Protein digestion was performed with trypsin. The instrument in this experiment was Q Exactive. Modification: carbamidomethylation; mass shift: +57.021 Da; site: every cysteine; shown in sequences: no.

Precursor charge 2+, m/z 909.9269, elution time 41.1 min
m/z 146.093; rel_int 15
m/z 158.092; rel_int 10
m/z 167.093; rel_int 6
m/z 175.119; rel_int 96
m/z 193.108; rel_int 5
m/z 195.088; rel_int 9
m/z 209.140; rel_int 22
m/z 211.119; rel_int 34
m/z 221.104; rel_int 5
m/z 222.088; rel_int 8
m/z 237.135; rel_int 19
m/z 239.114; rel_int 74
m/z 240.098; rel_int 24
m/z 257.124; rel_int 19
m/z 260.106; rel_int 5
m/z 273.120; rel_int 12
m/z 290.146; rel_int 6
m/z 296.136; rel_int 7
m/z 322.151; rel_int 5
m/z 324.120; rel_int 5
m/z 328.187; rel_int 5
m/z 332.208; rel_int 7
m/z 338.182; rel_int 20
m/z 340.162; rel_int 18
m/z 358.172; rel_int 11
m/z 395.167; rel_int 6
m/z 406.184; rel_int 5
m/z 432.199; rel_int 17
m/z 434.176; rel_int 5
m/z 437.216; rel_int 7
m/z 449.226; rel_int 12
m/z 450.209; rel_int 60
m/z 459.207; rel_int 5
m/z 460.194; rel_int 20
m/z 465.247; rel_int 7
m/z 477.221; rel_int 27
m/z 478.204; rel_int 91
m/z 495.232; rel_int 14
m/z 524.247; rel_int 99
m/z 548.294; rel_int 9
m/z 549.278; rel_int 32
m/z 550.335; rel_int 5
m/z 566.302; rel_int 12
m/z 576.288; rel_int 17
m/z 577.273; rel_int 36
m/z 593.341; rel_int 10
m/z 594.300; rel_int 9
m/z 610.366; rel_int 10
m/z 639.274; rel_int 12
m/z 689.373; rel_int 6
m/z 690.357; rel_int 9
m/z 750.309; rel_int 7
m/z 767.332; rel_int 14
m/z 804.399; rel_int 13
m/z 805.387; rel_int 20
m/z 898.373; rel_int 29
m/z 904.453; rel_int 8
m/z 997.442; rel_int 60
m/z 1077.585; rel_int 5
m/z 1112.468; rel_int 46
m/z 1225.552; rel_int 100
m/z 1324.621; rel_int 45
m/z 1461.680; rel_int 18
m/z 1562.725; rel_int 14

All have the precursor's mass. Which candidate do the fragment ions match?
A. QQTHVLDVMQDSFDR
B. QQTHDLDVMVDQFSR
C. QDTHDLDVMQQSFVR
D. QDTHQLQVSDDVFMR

QQTHVLDVMQDSFDR, candidate A. b and y ions matched in the spectrum: 17 for A, 7 for B, 1 for C and 1 for D.

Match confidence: high, 99%
Fragment ions: 1225.552 [y10] | 524.247 [y4] | 175.119 [y1] | 478.204 [b4-NH3] | 239.114 [b2-H2O] | 997.442 [y8] | 1112.468 [y9] | 1324.621 [y11] | 577.273 [b5-NH3] | 898.373 [y7] | 477.221 [b4-H2O] | 240.098 [b2-NH3] | 209.140 [internal-HV-CO] | 338.182 [internal-THV] | 805.387 [b7-NH3] | 237.135 [internal-HV] | 257.124 [b2] | 340.162 [b3-H2O] | 1461.680 [y12] | 576.288 [b5-H2O] | 495.232 [b4] | 767.332 [y6] | 1562.725 [y13] | 804.399 [b7-H2O] | 566.302 [a5] | 639.274 [y5] | 273.120 [y2-NH3] | 358.172 [b3] | 158.092 [y1-NH3] | 690.357 [b6-NH3] | 594.300 [b5] | 904.453 [b8-NH3] | 465.247 [internal-HVLD] | 437.216 [y3] | 750.309 [y6-NH3] | 689.373 [b6-H2O] | 290.146 [y2] | 260.106 [internal-MQ] | 328.187 [internal-VLD]